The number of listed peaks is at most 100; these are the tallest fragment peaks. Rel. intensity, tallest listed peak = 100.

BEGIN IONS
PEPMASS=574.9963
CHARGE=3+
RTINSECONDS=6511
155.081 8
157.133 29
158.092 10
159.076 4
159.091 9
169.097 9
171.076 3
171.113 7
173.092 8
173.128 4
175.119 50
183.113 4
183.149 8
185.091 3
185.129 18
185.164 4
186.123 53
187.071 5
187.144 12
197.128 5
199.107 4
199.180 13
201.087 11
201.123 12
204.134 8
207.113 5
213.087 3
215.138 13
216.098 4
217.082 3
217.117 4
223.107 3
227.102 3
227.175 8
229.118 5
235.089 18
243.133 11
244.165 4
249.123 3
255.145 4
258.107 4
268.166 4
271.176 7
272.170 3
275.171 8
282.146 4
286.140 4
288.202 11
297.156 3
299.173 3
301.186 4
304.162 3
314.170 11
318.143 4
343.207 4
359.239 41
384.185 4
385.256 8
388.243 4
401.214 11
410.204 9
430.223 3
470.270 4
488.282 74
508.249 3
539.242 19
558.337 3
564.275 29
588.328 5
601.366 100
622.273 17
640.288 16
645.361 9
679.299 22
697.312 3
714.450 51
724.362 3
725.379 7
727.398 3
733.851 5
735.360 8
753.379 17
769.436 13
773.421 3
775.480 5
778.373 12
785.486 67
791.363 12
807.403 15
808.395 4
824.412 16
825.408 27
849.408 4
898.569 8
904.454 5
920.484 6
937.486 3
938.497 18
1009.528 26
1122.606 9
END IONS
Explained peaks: [(601.366, "y5"), (488.282, "y4"), (785.486, "y7"), (186.123, "b2"), (714.450, "y6"), (175.119, "y1"), (359.239, "y3"), (157.133, "IA-CO internal"), (825.408, "b8"), (1009.528, "b10"), (539.242, "PPSQE internal"), (938.497, "b9"), (185.129, "IA internal"), (640.288, "PPSQET internal"), (807.403, "b8-H2O"), (199.180, "II-CO internal"), (769.436, "y14²⁺"), (215.138, "TI internal"), (187.144, "TI-CO internal"), (314.170, "IEA internal"), (288.202, "y2"), (201.087, "EA internal"), (243.133, "IE internal"), (158.092, "y1-NH3"), (410.204, "PPSQ internal"), (169.097, "b2-NH3"), (1122.606, "b11"), (898.569, "y8"), (227.175, "II internal"), (173.092, "EA-CO internal"), (271.176, "y2-NH3"), (920.484, "b9-H2O"), (197.128, "TI-H2O internal"), (282.146, "PPS internal"), (470.270, "y4-H2O"), (301.186, "y5²⁺"), (258.107, "QE internal"), (216.098, "SQ internal"), (724.362, "b7"), (185.091, "PS internal")]
Shortlist: {"GKPPSQETIAIIEALR": "very high"}
Modified residues: none
Chemical formula: C76H131N21O24
Mass error: -0.3 ppm
Bond coverage: 10 of 15
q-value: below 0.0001
Source protein: Metallo-beta-lactamase family protein (SPO3036, Q5LP16)
Species: Ruegeria pomeroyi
Neutral mass: 1721.967 Da
Stretches of unproven order: G1-K2, P3-E7
Probably mixed in: FSTLVDITAVDYPER, 3+, precursor 575.96. Ions: y2 304.162, y3 401.214, y4 564.275, y5 679.299, y6 778.373, y7 849.408

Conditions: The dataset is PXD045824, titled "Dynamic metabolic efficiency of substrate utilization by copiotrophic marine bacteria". Species listed for the study: Alteromonas macleodii and Ruegeria pomeroyi DSS-3. Experimental condition: strain: DSS-3; material: cells; medium: acetate. The proteins had been digested by trypsin. Tandem mass spectra were obtained on Orbitrap Fusion.